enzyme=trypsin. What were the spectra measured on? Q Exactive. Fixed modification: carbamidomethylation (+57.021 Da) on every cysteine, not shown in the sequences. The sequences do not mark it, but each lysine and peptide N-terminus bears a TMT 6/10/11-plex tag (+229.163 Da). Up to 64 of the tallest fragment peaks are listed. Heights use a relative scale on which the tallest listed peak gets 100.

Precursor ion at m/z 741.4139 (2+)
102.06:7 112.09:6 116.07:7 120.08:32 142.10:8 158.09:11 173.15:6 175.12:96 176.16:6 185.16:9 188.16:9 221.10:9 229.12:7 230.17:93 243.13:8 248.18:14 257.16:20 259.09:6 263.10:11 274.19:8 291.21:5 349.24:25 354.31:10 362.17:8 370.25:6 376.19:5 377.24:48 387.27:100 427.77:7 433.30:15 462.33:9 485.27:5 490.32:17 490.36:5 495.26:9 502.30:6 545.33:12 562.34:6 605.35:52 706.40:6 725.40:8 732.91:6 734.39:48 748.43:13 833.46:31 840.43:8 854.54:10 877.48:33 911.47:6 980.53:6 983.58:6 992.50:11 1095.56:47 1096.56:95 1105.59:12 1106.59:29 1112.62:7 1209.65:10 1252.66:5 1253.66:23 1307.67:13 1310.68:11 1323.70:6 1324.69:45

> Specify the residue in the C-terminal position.
Arginine, i.e. R.

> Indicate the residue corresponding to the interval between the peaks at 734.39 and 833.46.
The gap is 99.07, which matches valine (V), residue mass 99.07.

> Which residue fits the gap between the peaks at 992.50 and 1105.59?
The residue mass of leucine or isoleucine (L/I) is 113.08, which matches the gap of 113.09.

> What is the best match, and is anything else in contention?
FIDEVFDIVR 0.99

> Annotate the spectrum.
102.06 [imm E], 112.09 [imm R-NH3], 120.08 [imm F], 158.09 [y1-NH3], 175.12 [y1], 229.12 [int. ID], 230.17 [intact tag], 257.16 [y2-NH3], 263.10 [int. FD], 274.19 [y2], 349.24 [a1], 362.17 [int. VFD], 370.25 [y3-NH3], 376.19 [int. EVF], 377.24 [b1], 387.27 [y3], 462.33 [a2], 485.27 [y4-NH3], 490.32 [b2], 502.30 [y4], 605.35 [b3], 706.40 [a4], 734.39 [b4], 748.43 [y6], 833.46 [b5], 877.48 [y7], 980.53 [b6], 992.50 [y8], 1095.56 [b7], 1105.59 [y9]